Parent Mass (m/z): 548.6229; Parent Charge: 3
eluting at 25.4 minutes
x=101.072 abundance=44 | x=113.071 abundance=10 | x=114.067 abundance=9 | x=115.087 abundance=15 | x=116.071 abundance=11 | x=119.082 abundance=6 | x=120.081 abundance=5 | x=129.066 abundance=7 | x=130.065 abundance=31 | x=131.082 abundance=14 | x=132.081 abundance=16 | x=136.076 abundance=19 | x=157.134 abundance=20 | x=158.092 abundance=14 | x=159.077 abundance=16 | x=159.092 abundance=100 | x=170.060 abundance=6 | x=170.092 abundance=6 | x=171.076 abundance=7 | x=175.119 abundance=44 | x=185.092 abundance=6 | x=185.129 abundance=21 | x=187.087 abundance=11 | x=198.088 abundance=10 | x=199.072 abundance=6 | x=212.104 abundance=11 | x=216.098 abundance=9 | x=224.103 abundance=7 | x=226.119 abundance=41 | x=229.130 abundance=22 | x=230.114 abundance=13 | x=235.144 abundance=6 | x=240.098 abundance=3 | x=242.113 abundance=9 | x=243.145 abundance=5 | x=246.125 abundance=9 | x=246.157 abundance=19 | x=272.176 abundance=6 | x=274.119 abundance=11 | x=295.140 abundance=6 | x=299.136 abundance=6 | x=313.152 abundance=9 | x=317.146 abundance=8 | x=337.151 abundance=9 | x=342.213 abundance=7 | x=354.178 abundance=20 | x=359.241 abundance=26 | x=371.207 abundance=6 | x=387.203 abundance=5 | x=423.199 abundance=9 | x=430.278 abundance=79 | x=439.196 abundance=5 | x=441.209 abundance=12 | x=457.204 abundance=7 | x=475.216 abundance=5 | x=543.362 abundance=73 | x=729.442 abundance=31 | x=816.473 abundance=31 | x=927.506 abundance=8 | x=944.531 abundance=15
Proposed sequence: ASTQSPQQSWLAIAR
Match confidence: 99%
Monoisotopic mass: 1642.8427 Da
Precursor error: +2.5 ppm
Share of listed intensity explained: 79%
Bond coverage: 10 of 14
Measured neutral mass: 1642.847 Da
Interpreted peaks:
immonium W	159.092
y4	430.278
y5	543.362
y1	175.119
immonium Q	101.072
int(PQ)	226.119
y7	816.473
y6	729.442
y3	359.241
y2-NH3	229.130
int(LA)	185.129
int(LA-CO)	157.134
int(PQQ)	354.178
y2	246.157
b2	159.077
y8	944.531
a2	131.082
y1-NH3	158.092
int(TQ)	230.114
int(QSPQ)	441.209
int(SW)	274.119
int(TQ-H2O)	212.104
int(QS-H2O)	198.088
int(SW-CO)	246.125
b3-H2O	242.113
int(QSP)	313.152
int(QS)	216.098
y8-NH3	927.506
int(STQ)	317.146
y3-NH3	342.213
b5-H2O	457.204
int(QSP-H2O)	295.140
int(STQ-H2O)	299.136
int(SP)	185.092
int(WLA)	371.207
int(SWL)	387.203
b5	475.216

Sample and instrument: The proteins underwent trypsin digestion. Instrument for these spectra: Q Exactive.